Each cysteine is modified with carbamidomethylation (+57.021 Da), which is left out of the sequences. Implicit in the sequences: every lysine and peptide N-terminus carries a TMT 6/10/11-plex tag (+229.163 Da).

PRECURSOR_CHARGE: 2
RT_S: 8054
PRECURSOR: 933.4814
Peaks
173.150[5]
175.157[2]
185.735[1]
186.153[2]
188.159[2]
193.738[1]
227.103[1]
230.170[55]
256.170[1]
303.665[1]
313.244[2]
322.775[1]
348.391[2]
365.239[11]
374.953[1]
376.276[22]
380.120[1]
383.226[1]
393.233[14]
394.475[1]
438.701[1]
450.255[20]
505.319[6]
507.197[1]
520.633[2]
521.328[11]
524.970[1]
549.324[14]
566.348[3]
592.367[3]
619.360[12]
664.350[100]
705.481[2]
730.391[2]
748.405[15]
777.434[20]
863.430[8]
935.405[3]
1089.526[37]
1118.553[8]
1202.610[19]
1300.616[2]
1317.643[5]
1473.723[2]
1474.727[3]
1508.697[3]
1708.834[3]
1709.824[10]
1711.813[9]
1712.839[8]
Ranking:
- YGVDIPEDENEK: 0.99
Calculated monoisotopic mass: 1864.9460 Da | Precursor mass error: +1.2 ppm | Explained intensity: 84% | Backbone bonds with an ion: 10 of 11 | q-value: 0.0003 | Source protein: Interferon-induced GTP-binding protein Mx1 (MX1, P20591) | Position in protein: 360-371 | Taxon: Homo sapiens | Observed mass: 1864.948 Da | Residues the ladder does not order: P6-E7
Peaks accounted for: 227.103 (int PE) | 230.170 (intact tag) | 365.239 (a(1)) | 376.276 (y(1)) | 393.233 (b(1)) | 450.255 (b(2)) | 505.319 (y(2)) | 521.328 (a(3)) | 549.324 (b(3)) | 619.360 (y(3)) | 664.350 (b(4)) | 730.391 (y(4)-H2O) | 748.405 (y(4)) | 777.434 (b(5)) | 863.430 (y(5)) | 1089.526 (y(7)) | 1118.553 (b(8)) | 1202.610 (y(8)) | 1300.616 (y(9)-NH3) | 1317.643 (y(9)) | 1473.723 (y(11)) | 1474.727 (y(11) M+1)

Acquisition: Species sampled: Homo sapiens. Conditions of this sample: material: lung tissue; clinical group: never-smoker lung adenocarcinoma without EGFR or ALK alteration; extract: tryptic peptides, high-pH reversed-phase fraction, global proteome; fraction: 12. Digestion of the proteins employed trypsin. Setup: Q Exactive, HCD.